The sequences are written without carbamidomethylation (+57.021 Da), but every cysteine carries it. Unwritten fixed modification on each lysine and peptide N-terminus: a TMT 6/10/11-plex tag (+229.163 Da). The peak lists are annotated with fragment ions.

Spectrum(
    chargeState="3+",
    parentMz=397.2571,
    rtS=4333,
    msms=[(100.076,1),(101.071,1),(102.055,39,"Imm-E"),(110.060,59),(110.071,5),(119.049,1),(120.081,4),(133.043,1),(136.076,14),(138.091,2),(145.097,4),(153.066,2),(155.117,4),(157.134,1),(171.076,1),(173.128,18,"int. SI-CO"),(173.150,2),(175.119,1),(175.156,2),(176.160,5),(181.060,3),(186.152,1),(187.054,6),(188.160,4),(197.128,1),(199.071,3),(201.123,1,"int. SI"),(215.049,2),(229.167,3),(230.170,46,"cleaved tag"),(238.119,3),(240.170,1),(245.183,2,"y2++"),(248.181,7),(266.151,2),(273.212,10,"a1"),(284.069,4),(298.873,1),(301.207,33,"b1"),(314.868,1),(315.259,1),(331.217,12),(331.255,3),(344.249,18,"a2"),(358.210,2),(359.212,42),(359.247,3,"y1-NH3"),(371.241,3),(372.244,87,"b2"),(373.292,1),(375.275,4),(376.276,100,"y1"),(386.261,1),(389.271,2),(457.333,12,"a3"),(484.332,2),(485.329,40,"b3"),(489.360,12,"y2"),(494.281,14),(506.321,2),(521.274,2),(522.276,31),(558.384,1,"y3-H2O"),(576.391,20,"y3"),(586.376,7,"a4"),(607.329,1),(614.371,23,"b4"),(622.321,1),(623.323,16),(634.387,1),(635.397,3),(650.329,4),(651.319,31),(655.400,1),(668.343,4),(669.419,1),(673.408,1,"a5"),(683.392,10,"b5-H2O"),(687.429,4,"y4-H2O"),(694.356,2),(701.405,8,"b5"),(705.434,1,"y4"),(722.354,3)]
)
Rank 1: AAIESIK (very high)
PTMs: only the fixed ones; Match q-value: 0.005; Order not fixed by the main ion series: none

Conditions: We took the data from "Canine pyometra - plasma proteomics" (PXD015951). Species: Canis lupus familiaris. Sample details: material: blood plasma. The protease here was trypsin. Measured on Q Exactive Plus.